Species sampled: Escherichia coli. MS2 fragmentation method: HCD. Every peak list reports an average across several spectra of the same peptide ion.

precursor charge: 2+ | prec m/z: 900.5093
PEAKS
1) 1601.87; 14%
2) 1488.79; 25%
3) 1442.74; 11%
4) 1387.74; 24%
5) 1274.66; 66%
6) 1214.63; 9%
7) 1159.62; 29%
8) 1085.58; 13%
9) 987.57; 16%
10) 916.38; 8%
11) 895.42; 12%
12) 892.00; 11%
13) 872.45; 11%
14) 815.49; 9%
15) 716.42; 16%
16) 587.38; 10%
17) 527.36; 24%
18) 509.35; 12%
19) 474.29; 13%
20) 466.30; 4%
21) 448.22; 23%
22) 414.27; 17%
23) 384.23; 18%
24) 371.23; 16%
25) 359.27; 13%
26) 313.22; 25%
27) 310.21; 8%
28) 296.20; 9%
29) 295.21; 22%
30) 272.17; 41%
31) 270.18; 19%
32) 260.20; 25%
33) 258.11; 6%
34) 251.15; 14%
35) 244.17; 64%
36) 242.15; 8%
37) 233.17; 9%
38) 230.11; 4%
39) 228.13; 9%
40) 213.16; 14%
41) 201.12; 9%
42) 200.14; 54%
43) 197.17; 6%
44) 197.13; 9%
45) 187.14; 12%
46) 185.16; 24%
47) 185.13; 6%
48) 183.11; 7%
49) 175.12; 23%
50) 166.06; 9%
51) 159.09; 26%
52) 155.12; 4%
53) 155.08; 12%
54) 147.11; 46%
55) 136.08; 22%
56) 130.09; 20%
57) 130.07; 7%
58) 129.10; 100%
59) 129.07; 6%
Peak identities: 129.10 y1-H2O, 130.09 y1-NH3, 147.11 y1, 183.11 b2-NH3, 200.14 b2, 260.20 y2, 295.21 b3-H2O, 296.20 b3-NH3, 313.22 b3, 359.27 y3, 414.27 b4, 474.29 y4, 509.35 b5-H2O, 527.36 b5, 587.38 y5, 716.42 y6, 815.49 y7, 892.00 parent-NH3(2+), 987.57 y9, 1085.58 y10-NH3, 1159.62 y11
Match: AKLTLNGDTAVELDVLK (confidence 0.99)
PTMs: none
Molecular formula: C79H138N20O27
Explained intensity: 44%
Protein: Citrate synthase (gltA, P0ABH7)
Location: 6-22
Species: Escherichia coli